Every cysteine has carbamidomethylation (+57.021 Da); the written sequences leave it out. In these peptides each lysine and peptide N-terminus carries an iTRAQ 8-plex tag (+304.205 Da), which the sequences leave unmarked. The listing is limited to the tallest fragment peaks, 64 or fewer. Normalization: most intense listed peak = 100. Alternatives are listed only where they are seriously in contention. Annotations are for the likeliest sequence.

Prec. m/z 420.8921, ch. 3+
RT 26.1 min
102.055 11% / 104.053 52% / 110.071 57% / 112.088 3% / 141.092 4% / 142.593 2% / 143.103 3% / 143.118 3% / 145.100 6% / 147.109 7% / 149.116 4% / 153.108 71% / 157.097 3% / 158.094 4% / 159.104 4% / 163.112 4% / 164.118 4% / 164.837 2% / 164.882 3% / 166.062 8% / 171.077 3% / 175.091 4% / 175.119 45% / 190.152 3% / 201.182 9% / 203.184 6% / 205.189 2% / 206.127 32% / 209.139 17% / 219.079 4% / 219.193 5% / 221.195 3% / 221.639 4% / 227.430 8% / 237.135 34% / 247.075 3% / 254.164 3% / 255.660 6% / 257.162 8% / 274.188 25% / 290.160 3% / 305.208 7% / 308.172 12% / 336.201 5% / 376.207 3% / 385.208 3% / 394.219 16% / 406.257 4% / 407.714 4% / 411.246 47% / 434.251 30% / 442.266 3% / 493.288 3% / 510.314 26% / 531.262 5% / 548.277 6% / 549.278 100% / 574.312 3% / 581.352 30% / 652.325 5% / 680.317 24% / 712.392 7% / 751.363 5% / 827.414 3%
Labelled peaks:
175.12,y1
274.19,y2
411.25,y3
206.13,y3(2+)
510.31,y4
255.66,y4(2+)
581.35,y5
712.39,y6
827.41,y7
434.25,b1
549.28,b2
680.32,b3
751.36,b4
158.09,y1-NH3
257.16,y2-NH3
394.22,y3-NH3
493.29,y4-NH3
406.26,a1
652.33,a3
209.14,VH-CO internal
219.08,DM-CO internal
237.14,VH internal
247.08,DM internal
308.17,AVH internal
336.20,VHV internal
102.06,imm. E
104.05,imm. M
110.07,imm. H
112.09,imm. R-NH3
Top hit: EDMAVHVR, probability 99%
Modifications: only the fixed ones
Calculated mass: 1259.6599 Da
Matched intensity: 74%
Backbone bonds with an ion: 7 of 7
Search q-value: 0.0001
Species: Capra hircus
Residues the ladder does not order: none

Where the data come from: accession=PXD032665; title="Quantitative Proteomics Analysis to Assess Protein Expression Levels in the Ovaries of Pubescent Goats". This one is from Capra hircus. The sample: strain: Anhui white goat; material: ovary; itraq mix: prepubertal and pubertal ovaries. Proteolysis was carried out with trypsin. What were the spectra measured on? Q Exactive HF.